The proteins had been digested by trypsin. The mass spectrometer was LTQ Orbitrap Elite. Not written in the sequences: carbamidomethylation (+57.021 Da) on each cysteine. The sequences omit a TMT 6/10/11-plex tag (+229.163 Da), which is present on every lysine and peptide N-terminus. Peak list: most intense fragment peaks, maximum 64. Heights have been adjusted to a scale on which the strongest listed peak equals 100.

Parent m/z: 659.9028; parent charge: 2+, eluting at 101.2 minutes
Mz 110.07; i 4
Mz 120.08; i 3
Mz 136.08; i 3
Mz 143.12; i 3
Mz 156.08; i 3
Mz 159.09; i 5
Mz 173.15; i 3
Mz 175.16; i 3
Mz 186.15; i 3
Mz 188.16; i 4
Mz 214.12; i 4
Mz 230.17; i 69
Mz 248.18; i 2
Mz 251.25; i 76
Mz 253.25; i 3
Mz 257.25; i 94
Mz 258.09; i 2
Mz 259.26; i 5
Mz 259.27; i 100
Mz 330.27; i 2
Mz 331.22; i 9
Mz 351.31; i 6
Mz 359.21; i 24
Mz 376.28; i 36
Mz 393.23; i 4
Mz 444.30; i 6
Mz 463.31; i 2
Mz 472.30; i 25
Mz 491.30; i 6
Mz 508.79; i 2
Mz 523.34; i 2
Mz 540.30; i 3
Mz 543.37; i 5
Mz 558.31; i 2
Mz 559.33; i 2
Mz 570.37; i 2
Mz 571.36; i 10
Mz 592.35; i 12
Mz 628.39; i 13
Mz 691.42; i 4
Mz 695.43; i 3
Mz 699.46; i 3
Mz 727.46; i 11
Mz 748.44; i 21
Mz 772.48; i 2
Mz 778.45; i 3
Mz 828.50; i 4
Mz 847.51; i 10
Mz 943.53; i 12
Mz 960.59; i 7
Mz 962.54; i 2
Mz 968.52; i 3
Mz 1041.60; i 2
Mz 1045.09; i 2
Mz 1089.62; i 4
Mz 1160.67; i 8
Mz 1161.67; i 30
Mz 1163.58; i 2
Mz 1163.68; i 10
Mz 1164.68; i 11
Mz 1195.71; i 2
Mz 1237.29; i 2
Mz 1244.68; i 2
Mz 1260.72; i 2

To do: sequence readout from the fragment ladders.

Converting the precursor at m/z 659.9028 (2+) to neutral mass gives 1317.791 Da.

Stepping through the y ions from the C-terminus, beginning from water plus a proton (19.018):
y1 376.28: +357.26 = K(+229.16)
y2 491.30: +115.02 = D
y3 592.35: +101.05 = T
y4 691.42: +99.07 = V
y5 748.44: +57.02 = G
y6 847.51: +99.07 = V
y7 960.59: +113.08 = L/I
Remaining mass between the last y ion and MH+: 358.21 = E with the terminal +229.16

We read the b series from the N-terminus, starting from a proton (1.007):
b1 359.21: +358.20 = E with the terminal +229.16
b2 472.30: +113.09 = L/I
b3 571.36: +99.06 = V
b4 628.39: +57.03 = G
b5 727.46: +99.07 = V
b6 828.50: +101.04 = T
b7 943.53: +115.03 = D
The whole peptide (MH+ - H2O) lies 357.26 above the last b ion, matching K(+229.16)

The match is the peptide ELVGVTDK. Its calculated mass is 1317.791 Da. Caveat: nothing in these steps tells L from I.

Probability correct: 0.99
Fragment matches: 230.17 -> cleaved tag, 331.22 -> a1, 359.21 -> b1, 376.28 -> y1, 444.30 -> a2, 472.30 -> b2, 491.30 -> y2, 543.37 -> a3, 571.36 -> b3, 592.35 -> y3, 628.39 -> b4, 691.42 -> y4, 699.46 -> a5, 727.46 -> b5, 748.44 -> y5, 828.50 -> b6, 847.51 -> y6, 943.53 -> b7, 960.59 -> y7